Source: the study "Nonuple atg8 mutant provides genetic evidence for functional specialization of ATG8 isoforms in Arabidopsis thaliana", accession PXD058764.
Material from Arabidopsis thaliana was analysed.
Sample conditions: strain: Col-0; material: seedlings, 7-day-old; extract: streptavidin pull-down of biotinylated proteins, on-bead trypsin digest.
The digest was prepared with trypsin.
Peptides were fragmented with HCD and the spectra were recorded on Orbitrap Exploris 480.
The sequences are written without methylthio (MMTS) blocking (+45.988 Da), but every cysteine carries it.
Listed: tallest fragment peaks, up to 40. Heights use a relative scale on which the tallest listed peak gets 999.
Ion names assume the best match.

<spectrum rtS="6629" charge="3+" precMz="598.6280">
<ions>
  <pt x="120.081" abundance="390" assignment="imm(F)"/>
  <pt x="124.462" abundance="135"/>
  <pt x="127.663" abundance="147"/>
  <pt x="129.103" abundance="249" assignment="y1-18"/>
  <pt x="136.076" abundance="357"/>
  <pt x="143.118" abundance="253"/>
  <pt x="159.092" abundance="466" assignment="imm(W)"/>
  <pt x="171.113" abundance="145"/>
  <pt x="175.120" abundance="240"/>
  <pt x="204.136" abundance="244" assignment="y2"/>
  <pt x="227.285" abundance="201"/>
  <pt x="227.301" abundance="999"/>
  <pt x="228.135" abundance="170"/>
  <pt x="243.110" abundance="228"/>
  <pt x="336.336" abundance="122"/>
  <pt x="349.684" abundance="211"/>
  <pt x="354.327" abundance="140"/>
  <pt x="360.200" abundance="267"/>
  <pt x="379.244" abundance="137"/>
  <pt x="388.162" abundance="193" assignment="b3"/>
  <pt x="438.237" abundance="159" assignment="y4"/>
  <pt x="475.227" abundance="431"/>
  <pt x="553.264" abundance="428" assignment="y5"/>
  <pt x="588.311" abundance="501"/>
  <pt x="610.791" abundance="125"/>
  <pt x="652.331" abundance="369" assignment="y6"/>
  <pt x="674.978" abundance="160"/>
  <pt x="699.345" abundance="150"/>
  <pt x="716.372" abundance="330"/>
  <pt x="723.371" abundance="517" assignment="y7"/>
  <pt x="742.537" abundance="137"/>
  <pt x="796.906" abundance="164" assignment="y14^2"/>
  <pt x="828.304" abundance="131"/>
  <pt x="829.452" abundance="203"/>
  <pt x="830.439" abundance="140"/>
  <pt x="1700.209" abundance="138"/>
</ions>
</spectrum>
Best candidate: NSWLNLDEVAVDSFGK
Conf.: 90%
PTMs: none
Chemical formula: C80H120N20O27
Precursor error: -0.6 ppm
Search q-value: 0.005
Residues whose order the peaks leave open: N1-S2, L4-V9, S13-F14, G15-K16